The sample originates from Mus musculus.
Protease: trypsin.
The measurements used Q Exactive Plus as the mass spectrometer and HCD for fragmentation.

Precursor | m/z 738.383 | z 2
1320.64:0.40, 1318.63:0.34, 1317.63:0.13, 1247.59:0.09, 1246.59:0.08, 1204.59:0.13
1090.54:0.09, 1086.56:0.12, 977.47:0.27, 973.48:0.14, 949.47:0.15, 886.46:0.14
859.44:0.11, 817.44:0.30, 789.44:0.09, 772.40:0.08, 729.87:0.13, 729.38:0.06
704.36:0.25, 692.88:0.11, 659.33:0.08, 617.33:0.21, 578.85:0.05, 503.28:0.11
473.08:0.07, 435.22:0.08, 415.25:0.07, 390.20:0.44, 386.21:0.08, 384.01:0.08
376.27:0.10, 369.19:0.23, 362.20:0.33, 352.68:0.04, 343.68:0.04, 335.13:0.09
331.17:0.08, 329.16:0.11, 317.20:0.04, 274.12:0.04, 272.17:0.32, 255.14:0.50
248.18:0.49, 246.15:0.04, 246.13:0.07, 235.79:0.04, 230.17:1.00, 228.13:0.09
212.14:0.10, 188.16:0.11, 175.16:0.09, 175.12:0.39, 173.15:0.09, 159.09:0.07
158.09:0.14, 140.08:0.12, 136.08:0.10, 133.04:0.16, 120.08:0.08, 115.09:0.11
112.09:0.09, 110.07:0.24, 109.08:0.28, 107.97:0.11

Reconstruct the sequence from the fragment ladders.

Charge 2+ and m/z 738.383 put the neutral mass of the precursor at 1474.751 Da.

y ladder (C-terminus first), start = water + proton (19.018):
y1 175.12: +156.10 = R
y2 272.17: +97.05 = P
y3 386.21: +114.04 = N
y5 659.33: +273.12 = perhaps C(+57.02) + L/I, or S + W (order unknown)
y6 772.40: +113.07 = L/I
y7 859.44: +87.04 = S
y8 973.48: +114.04 = N
y9 1086.56: +113.08 = L/I
Last y ion to whole peptide (MH+): 389.20 = C(+57.02) with the terminal +229.16

b series read N-terminus first; origin at a proton (1.007):
b1 390.20: +389.19 = C(+57.02) with the terminal +229.16
b2 503.28: +113.08 = L/I
b3 617.33: +114.05 = N
b4 704.36: +87.03 = S
b5 817.44: +113.08 = L/I
b6 977.47: +160.03 = C(+57.02)
b7 1090.54: +113.07 = L/I
b8 1204.59: +114.05 = N
From the last b ion up to MH+ less water: 253.16 = perhaps P + R (order unknown)

Peptide: [+229.1629]-C[+57.0215]LNSLC[+57.0215]INPR | calculated mass: 1474.759 Da. The masses do not tell L from I, so that choice is not read from the ladders.

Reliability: 0.99
Identified fragments: {"112.09": "imm(R-NH3)", "133.04": "imm(C(cam))", "158.09": "y1-NH3", "175.12": "y1", "228.13": "internal LN", "230.17": "intact tag", "246.13": "internal LC[+57.0215]-CO", "255.14": "y2-NH3", "272.17": "y2", "274.12": "internal LC[+57.0215]", "362.20": "a1", "369.19": "y3-NH3", "386.21": "y3", "390.20": "b1", "503.28": "b2", "617.33": "b3", "659.33": "y5", "704.36": "b4", "729.38": "parent-H2O++", "729.87": "parent-NH3++", "772.40": "y6", "789.44": "a5", "817.44": "b5", "859.44": "y7", "949.47": "a6", "973.48": "y8", "977.47": "b6", "1086.56": "y9", "1090.54": "b7", "1204.59": "b8"}